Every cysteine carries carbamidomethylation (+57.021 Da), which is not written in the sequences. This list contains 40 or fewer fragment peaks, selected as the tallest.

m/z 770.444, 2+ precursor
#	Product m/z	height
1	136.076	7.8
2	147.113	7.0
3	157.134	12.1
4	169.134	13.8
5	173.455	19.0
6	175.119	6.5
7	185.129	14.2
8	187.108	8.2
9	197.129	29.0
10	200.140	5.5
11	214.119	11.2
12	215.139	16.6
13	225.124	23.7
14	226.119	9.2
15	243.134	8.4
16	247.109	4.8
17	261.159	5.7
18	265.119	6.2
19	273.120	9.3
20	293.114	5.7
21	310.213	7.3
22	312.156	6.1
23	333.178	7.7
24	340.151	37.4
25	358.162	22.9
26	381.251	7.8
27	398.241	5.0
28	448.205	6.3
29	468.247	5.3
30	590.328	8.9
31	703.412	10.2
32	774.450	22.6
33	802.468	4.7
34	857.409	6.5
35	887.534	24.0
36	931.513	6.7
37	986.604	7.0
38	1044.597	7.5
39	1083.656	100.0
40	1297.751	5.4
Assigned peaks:
175.119: y1
590.328: y5
703.412: y6
774.450: y7
887.534: y8
986.604: y9
1083.656: y10
1297.751: y12
243.134: b2
358.162: b3
225.124: b2-H2O
340.151: b3-H2O
215.139: a2
157.134: internal-IA-CO
169.134: internal-VP-CO
185.129: internal-IA
197.129: internal-VP
310.213: internal-PVI
312.156: internal-DVP
381.251: internal-PVIA
Possible identities: {"ELDVPVIALSQLSR": "secure, 99%"}
Chemical formula: C68H118N18O22; Calculated monoisotopic mass: 1538.8668 Da; Share of listed intensity explained: 72%; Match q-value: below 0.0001; Protein's organism: Fusobacterium nucleatum

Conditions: The sample under study is from Fusobacterium nucleatum subsp. nucleatum ATCC 23726. Conditions of this sample: strain: ATCC 23726; material: cells; genome: NZ_CP028109.1. The peptides come from proteins digested with trypsin. Fragment spectra were generated by HCD and measured on Orbitrap Fusion.